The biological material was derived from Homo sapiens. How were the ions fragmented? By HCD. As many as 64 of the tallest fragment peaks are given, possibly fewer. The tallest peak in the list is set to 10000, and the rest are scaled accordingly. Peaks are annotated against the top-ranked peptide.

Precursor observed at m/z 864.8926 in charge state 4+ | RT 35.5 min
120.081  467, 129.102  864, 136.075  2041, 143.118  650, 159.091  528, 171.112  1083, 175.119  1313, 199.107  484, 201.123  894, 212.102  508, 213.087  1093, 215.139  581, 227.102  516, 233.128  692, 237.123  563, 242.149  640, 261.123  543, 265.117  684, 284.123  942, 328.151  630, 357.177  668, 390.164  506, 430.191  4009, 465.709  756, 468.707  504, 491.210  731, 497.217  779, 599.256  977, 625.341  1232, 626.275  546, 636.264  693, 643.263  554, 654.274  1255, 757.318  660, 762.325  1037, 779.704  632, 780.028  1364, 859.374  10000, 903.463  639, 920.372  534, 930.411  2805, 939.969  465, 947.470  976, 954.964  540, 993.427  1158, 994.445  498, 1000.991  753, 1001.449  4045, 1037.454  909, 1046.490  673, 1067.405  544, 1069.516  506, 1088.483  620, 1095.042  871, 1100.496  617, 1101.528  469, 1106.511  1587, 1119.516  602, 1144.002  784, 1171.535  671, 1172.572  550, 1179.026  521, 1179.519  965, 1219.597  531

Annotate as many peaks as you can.
175.119: y1 +R; 599.256: y4 +C(cam)YT; 762.325: y5 +Y; 859.374: y6 +P; 430.191: y6++; 930.411: y7 +A; 465.709: y7++; 1001.449: y8 +A; 199.107: b2 +TP; 328.151: b3 +E; 491.210: b4 +Y; 654.274: b5 +Y; 993.427: b9; 1106.511: b10 +L; 1219.597: b11 +I; 1037.454: b17++; 1179.026: b20++ +PDA; 636.264: b5-H2O; 171.112: a2; 626.275: a5; 212.102: int PN; 213.087: int PD; 227.102: int PE; 233.128: int YP-CO; 237.123: int YT-CO; 242.149: int AGL; 261.123: int YP; 265.117: int YT; 284.123: int PDA; 357.177: int DAVA; 390.164: int PEY; 136.075: imm. Y; 1179.519: b20++ 13C

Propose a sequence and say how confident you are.
TPEYYPNAGLIM(ox)NYC(cam)RNPDAVAAPYC(cam)YTR 99%